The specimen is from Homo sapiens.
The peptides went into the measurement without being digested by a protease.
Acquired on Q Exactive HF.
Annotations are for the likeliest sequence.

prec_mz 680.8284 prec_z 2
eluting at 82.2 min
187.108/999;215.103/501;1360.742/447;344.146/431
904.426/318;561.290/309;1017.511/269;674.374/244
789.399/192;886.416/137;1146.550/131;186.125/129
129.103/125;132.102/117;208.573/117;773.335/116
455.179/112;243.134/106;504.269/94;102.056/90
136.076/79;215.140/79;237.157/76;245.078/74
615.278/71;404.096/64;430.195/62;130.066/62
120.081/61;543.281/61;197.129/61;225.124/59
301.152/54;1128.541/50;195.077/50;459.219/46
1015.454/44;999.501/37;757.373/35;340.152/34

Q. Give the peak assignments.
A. 132.102 is y1+ +L; 504.269 is y4+ +KDE; 561.290 is y5+ +G; 674.374 is y6+ +L; 789.399 is y7+ +D; 904.426 is y8+ +D; 1017.511 is y9+ +L; 1146.550 is y10+ +E; 215.103 is b2+ +DV; 344.146 is b3+ +E; 615.278 is b11++; 243.134 is y2-H2O+; 543.281 is y5-H2O+; 886.416 is y8-H2O+; 999.501 is y9-H2O+; 1128.541 is y10-H2O+; 187.108 is a2+; 186.125 is int(GK); 245.078 is int(DE); 301.152 is int(GKD); 430.195 is int(GKDE); 102.056 is immonium E

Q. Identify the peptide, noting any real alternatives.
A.
1. DVELDDLGKDEL, near certain, 99%